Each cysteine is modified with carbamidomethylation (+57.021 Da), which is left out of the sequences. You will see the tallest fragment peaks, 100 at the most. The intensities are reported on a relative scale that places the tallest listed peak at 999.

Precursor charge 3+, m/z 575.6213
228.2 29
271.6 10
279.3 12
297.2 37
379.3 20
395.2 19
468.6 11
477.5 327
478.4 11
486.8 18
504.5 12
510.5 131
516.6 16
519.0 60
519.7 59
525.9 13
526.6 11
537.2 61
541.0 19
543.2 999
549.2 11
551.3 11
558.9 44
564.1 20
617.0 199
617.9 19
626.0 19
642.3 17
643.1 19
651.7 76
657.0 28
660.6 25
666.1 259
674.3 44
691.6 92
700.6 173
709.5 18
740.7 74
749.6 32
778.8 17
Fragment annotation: 477.5 y8 2+, 666.1 y11 2+ +PVT(ph), 749.6 y12 2+ +S(ph), 228.2 b2 +VK, 519.0 y9-H3PO4 2+, 558.9 y9-H2O 2+, 657.0 y11-H2O 2+, 700.6 y12-H3PO4 2+, 297.2 b3-H3PO4, 674.3 b6-H3PO4, 617.0 y11-H3PO4 2+ or y10 2+, 543.2 p-H3PO4 3+
Rank 1: VKS(ph)PVT(ph)PVSERPIR (highly likely)
Elemental formula: C69H123N21O26P2; Calculated mass: 1723.8423 Da; Explained intensity: 73%; Cleavages seen: 3 of 13; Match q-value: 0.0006; Neutral mass: 1723.842 Da

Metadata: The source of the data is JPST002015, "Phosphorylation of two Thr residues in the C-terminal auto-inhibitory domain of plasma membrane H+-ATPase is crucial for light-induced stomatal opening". Sample organism: Arabidopsis thaliana. Sample conditions: material: guard cell protoplasts; extract: phosphopeptides (HAMMOC enrichment). The sample was digested using trypsin. Acquisition instrument: LTQ Orbitrap. Fragment tolerance: 0.5 m/z.